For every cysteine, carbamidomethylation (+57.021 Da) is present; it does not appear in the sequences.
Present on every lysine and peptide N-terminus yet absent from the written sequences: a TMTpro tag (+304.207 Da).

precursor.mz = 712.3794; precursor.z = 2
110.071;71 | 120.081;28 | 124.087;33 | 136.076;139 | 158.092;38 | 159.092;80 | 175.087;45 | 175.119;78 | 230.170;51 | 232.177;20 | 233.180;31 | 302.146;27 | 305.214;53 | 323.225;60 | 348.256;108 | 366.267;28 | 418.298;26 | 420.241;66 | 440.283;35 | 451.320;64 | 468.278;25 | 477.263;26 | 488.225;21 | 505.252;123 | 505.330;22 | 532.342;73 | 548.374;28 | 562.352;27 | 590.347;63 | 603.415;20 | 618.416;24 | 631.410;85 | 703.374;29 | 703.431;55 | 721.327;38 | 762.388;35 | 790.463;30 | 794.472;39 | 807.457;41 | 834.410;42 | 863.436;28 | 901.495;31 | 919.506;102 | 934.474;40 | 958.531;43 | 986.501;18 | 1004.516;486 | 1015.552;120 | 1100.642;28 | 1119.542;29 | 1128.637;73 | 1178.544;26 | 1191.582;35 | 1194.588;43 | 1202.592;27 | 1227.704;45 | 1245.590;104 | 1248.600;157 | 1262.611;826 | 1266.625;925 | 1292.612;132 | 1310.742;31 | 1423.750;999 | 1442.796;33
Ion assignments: [(175.119, "y1"), (505.252, "y4"), (721.327, "y6"), (834.410, "y7"), (1004.516, "y9"), (420.241, "b1"), (477.263, "b2"), (590.347, "b3"), (703.431, "b4"), (790.463, "b5"), (919.506, "b6"), (158.092, "y1-NH3"), (302.146, "y3-NH3"), (488.225, "y4-NH3"), (986.501, "y9-H2O"), (901.495, "b6-H2O"), (562.352, "a3"), (703.374, "parent-H2O++"), (1423.750, "parent"), (159.092, "imm. W"), (305.214, "whole tag")]
Rank 1: DGILSEWSGR (prob. 99%)
Formula: C56[13C]7H99N15[15N]2O20 | Calculated mass: 1422.7428 Da | Error: +1.0 ppm | Explained intensity: 39% | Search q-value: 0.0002 | Order not shown by the fragments: W7-G9

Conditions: Material from Rattus norvegicus was analysed. Recorded for this sample: material: hippocampus; time: aged (70 weeks old at start); tmt mix: ethanol gavage and water gavage rats; fraction: 23. For digestion, trypsin was used. Instrument: Q Exactive HF.